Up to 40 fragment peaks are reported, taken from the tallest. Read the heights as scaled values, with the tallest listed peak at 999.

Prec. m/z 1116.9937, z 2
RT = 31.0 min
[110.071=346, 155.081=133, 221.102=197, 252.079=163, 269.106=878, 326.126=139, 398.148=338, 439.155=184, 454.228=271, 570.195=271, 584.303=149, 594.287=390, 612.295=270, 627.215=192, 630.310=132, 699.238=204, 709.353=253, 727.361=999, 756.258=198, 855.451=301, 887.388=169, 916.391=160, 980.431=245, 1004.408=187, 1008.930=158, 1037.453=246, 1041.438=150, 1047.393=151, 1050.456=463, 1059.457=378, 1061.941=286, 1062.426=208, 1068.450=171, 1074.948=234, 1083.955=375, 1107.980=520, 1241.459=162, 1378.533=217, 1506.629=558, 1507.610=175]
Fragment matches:
m/z 630.310: y7
m/z 727.361: y8 +P
m/z 855.451: y9 +K
m/z 269.106: b2 +MH
m/z 398.148: b3 +E
m/z 570.195: b5 +GD
m/z 699.238: b6 +E
m/z 756.258: b7 +G
m/z 1047.393: b10 +PGH
m/z 1241.459: b11 +H[Carbamidomethyl]
m/z 1378.533: b12 +H
m/z 1506.629: b13 +K
m/z 887.388: b16 2+ +PGL
m/z 980.431: b18 2+ +GE
m/z 1008.930: b19 2+ +G
m/z 1059.457: b20 2+ +T
m/z 612.295: y7-H2O
m/z 709.353: y8-H2O
m/z 1050.456: b20-H2O 2+
m/z 1107.980: precursor-H2O 2+
m/z 155.081: internal GP
m/z 439.155: internal HEGD
m/z 454.228: internal PGLGE
m/z 110.071: immonium H
Best candidate: MHEGDEGPGHH[Carbamidomethyl]HKPGLGEGTP (0.55); else MHEGDEGPGHHH[Carbamidomethyl]KPGLGEGTP (0.10); else MHEGDEGPGH[Carbamidomethyl]HHKPGLGEGTP (0.05)
Measured neutral mass: 2231.973 Da

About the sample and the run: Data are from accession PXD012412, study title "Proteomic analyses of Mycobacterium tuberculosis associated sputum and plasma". Species listed for the study: Mycobacterium tuberculosis and Homo sapiens. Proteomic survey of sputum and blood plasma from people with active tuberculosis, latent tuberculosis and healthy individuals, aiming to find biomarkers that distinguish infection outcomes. Sample conditions: extract: FASP tryptic digest. The peptides result from digestion with trypsin. MS2 spectra: HCD, acquired on Q Exactive.